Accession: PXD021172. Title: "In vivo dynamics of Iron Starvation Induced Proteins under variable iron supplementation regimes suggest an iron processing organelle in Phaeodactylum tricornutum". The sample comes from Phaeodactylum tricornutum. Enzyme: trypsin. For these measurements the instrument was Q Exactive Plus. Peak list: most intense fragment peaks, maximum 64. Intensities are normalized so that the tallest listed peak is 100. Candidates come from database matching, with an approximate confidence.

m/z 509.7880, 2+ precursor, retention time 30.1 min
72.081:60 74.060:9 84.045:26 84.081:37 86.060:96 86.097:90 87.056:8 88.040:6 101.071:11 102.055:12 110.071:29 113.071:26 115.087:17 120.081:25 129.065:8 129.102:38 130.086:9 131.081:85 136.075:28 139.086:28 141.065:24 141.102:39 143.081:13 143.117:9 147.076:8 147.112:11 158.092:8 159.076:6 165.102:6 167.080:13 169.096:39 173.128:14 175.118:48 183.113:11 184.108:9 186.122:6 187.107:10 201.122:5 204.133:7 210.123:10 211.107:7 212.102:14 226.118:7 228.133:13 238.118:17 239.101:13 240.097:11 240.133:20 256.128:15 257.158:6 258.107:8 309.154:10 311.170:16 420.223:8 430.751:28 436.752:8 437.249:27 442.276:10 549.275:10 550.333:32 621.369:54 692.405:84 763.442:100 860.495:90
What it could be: {"(+57.02)-TPAAAIYVR": "85%"}
Monoisotopic mass: 1017.5607 Da
Matched intensity: 62%
Backbone bonds with an ion: 7 of 8
Protein: Photosystem II Psb31 protein domain-containing protein (PTTT1_LOCUS8987, A0A8J9SXJ5)
Protein positions: 151-159
Order not shown by the fragments: Y7-V8
Fragment ions:
72.081: Imm-V
74.060: Imm-T
86.097: Imm-L/I
115.087: AA-CO internal
131.081: a1+
136.075: Imm-Y
141.102: PA-CO internal
143.081: AA internal
158.092: y1-NH3+
159.076: b1+
169.096: PA internal
175.118: y1+
228.133: a2+
238.118: b2-H2O+
240.133: PAA internal
256.128: b2+
257.158: y2-NH3+
309.154: b3-H2O+
311.170: PAAA internal
420.223: y3-NH3+
430.751: y8++
437.249: y3+
550.333: y4+
621.369: y5+
692.405: y6+
763.442: y7+
860.495: y8+